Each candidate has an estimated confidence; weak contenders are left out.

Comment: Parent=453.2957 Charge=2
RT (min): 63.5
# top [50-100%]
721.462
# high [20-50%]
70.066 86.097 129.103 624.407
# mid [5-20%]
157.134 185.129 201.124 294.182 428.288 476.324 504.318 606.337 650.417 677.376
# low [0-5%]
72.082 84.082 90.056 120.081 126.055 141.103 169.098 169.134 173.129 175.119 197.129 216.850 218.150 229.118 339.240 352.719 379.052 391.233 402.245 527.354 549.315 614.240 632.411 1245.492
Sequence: IAPPVPLKA [almost certain, 99%]
Molecular formula: C44H76N10O10
Calculated monoisotopic mass: 904.5746 Da
Precursor error: +2.5 ppm
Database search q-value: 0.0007
Protein match: Mitotic checkpoint serine/threonine-protein kinase BUB1 (BUB1, O43683)
Organism: Homo sapiens
Precursor neutral mass: 904.577 Da
Residues whose order the peaks leave open: I1-A2, P6-L7
Identified fragments:
ion	m/z
immonium P	70.066
immonium V	72.082
immonium K-NH3	84.082
immonium L/I	86.097
y1+	90.056
internal AP-CO	141.103
a2+	157.134
internal AP	169.098
internal PV-CO	169.134
b2+	185.129
internal PV	197.129
y2-NH3+	201.124
y2+	218.150
internal PPV	294.182
internal PLK	339.240
y7-NH3++	352.719
internal PPVP	391.233
y4+	428.288
internal PPVPL	504.318
y5+	527.354
y6+	624.407
internal PPVPLK	632.411
y7+	721.462

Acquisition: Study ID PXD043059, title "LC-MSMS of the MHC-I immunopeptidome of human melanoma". Sample: Homo sapiens. Conditions of this sample: extract: MHC class I immunoprecipitated peptides. There was no protease digestion in this experiment. The instrument in this experiment was orbitrap.